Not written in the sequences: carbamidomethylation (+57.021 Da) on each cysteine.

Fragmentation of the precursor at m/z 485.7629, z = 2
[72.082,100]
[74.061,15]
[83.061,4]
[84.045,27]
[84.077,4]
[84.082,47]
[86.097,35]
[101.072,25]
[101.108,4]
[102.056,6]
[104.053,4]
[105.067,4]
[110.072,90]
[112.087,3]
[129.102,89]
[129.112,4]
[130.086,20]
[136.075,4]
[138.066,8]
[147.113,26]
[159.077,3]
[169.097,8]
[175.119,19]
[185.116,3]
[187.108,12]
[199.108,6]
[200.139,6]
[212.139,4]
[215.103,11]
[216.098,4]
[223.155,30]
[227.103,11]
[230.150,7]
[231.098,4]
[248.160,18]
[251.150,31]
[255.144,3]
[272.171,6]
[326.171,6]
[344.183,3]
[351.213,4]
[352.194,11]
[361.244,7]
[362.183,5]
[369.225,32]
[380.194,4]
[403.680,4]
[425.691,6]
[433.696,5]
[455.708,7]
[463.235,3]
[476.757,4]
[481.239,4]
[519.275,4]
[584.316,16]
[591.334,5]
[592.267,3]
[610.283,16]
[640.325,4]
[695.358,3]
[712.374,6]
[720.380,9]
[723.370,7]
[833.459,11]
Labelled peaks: 147.113 is y1, 248.160 is y2, 361.244 is y3, 591.334 is y5, 720.380 is y6, 833.459 is y7, 251.150 is b2, 380.194 is b3, 481.239 is b4, 610.283 is b5, 723.370 is b6, 362.183 is b6++, 129.102 is y1-H2O, 130.086 is y1-NH3, 230.150 is y2-H2O, 463.235 is b4-H2O, 592.267 is b5-H2O, 223.155 is a2, 352.194 is a3, 476.757 is precursor-H2O++, 326.171 is internal LET-H2O, 344.183 is internal LET, 74.061 is imm T, 84.045 is imm E-H2O, 84.082 is imm K-NH3, 86.097 is imm L/I, 101.108 is imm K, 102.056 is imm E, 110.072 is imm H
Leading candidate: HLETELTK
Posterior probability: 99%
Chemical formula: C42H71N11O15
Monoisotopic mass: 969.5131 Da
Precursor error: -1.9 ppm
Bond coverage: 7 of 7
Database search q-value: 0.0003
From protein: Protein Aster-B (Gramd1b, Q80TI0)

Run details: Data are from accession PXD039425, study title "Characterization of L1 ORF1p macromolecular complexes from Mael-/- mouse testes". Taxon: Mus musculus. Sample details: strain: C57BL/6; material: testis extract; genotype: Mael knockout; time: 3 months of age; treatment: anti-ORF1p immunoprecipitation; rnase treatment: none. Protein digestion was performed with trypsin. Measured on Q Exactive (HCD).